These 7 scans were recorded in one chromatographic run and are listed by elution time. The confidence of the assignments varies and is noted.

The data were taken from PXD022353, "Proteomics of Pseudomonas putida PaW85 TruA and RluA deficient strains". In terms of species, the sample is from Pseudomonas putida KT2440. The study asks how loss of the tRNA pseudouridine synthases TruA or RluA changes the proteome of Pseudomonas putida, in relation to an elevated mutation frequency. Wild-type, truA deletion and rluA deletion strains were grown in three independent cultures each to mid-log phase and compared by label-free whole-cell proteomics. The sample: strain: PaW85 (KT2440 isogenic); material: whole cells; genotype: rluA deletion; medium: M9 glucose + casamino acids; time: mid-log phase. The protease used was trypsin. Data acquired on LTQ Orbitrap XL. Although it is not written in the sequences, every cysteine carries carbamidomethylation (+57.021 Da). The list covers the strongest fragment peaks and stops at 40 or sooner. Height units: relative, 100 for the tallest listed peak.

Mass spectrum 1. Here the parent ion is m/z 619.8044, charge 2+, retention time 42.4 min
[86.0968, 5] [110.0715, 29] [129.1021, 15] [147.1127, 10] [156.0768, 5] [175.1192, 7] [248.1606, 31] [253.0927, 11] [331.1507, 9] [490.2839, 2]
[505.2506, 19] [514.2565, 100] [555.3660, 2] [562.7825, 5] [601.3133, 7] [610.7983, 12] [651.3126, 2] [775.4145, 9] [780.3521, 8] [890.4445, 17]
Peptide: NPHN(+0.98)GEVIETK
ID confidence: 0.98
Other possibilities: none found
Marked peaks: L/I immonium (86.0968); H immonium (110.0715); y1-H2O (129.1021); y1 (147.1127); y2 (248.1606); int HN(+0.98) (253.0927); b3-H2O (331.1507); y4 (490.2839); y9-H2O^2 (505.2506); y9^2 (514.2565); y10^2 (562.7825); prec-H2O^2 (610.7983); y7 (775.4145); y8 (890.4445)

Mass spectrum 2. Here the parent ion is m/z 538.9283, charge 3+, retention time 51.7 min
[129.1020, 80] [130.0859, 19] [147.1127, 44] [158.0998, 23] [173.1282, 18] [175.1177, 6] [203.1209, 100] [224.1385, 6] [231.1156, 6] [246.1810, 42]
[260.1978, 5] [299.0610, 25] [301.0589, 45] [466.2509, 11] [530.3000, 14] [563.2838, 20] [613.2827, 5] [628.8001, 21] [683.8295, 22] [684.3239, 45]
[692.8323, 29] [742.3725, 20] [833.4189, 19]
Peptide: MVQMHAN(+0.98)QREEIK
ID confidence: 0.45
Other possibilities: MVQMHANQ(+0.98)REEIK (0.45)
Marked peaks under the best match: y1-H2O (129.1020); y1-NH3 (130.0859); y1 (147.1127); a2 (203.1209); b2 (231.1156); y2 (260.1978); y9^2 (563.2838); y10^2 (628.8001); y11-H2O^2 (683.8295); y11-NH3^2 (684.3239); y11^2 (692.8323); y12^2 (742.3725)

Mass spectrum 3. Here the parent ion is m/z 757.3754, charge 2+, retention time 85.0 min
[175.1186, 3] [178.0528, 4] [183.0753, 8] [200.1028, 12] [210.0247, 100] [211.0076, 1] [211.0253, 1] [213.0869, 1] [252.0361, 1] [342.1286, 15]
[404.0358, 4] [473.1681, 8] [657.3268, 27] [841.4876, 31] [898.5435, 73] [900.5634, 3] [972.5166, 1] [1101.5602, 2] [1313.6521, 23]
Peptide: AQPDEMPELAAGKR at M+1
ID confidence: 0.90
Other possibilities: none found
Marked peaks: y1 (175.1186); b2-NH3 (183.0753); b2 (200.1028); int PDE (342.1286); int PDEM (473.1681); y12^2 (657.3268); y8 (841.4876); y9 (972.5166); y10 (1101.5602); y12 (1313.6521)

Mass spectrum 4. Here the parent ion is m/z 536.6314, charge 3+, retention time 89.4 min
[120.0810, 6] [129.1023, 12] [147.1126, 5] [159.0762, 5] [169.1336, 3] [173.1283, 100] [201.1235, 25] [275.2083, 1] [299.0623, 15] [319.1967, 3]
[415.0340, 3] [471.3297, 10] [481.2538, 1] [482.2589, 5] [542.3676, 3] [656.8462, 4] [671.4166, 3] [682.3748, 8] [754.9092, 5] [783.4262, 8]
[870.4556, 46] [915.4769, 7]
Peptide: VPVHFIN(+0.98)EEAPVKK
ID confidence: 0.90
Other possibilities: none found
Marked peaks: F immonium (120.0810); y1-H2O (129.1023); y1 (147.1126); a2 (169.1336); y2 (275.2083); y4 (471.3297); y5 (542.3676); y11^2 (656.8462); y6 (671.4166); y13^2 (754.9092); y7-NH3 (783.4262); y8 (915.4769)

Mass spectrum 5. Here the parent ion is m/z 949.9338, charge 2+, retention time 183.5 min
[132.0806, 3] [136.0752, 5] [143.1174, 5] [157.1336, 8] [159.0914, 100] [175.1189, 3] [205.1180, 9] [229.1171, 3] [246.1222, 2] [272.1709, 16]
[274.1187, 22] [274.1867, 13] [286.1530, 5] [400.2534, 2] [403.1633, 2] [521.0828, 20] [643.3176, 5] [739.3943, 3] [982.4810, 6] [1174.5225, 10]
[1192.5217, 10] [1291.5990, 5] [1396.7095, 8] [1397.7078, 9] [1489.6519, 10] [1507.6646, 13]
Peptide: EWKAQYGAEEVESWVS at M+1
ID confidence: 0.90
Other possibilities: none found
Marked peaks: Y immonium (136.0752); W immonium (159.0914); y2 (205.1180); int EV (229.1171); int SW-CO (246.1222); int SW (274.1187); int WV (286.1530); b5 (643.3176); b10-H2O (1174.5225); b10 (1192.5217); b11 (1291.5990); b13-H2O (1489.6519); b13 (1507.6646)

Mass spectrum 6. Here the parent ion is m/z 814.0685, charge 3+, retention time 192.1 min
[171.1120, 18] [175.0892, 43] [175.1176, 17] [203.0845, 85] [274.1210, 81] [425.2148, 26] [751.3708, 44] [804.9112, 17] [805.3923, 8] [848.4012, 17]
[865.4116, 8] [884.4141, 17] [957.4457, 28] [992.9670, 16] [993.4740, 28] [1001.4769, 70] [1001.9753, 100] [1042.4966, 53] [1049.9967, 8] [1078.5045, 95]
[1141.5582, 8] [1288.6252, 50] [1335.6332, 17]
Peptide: GLIGGGAFASAAMGHVGFQAVDYSR at M+1
ID confidence: 0.99
Other possibilities: none found
Marked peaks: b2 (171.1120); y1 (175.1176); int AAM (274.1210); y3 (425.2148); y16^2 (848.4012); b19^2 (865.4116); y18^2 (957.4457); y19^2 (992.9670); y19^2 iso1 (993.4740); y9 (1042.4966); y21^2 (1049.9967); y22^2 (1078.5045); y10 (1141.5582); y12 (1335.6332)

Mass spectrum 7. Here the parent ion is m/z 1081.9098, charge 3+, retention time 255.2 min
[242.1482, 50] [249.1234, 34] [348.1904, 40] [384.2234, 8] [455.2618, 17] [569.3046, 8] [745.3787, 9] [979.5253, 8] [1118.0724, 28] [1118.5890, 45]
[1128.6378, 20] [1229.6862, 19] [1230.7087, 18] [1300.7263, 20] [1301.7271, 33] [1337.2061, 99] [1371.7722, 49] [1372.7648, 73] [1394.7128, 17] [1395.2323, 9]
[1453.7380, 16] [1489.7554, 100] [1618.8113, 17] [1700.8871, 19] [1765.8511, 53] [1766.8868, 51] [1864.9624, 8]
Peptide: AALQANPDLLGLSLVFEPNALDNKDSLFAGK at M+2
ID confidence: 0.90
Other possibilities: none found
Marked peaks: int LQ (242.1482); int SLF (348.1904); b4 (384.2234); b5 (455.2618); b6 (569.3046); y14^2 (745.3787); y9 (979.5253); y21^2 (1118.0724); y25^2 (1337.2061); y14 (1489.7554); y15 (1618.8113); y16 (1765.8511); y17 (1864.9624)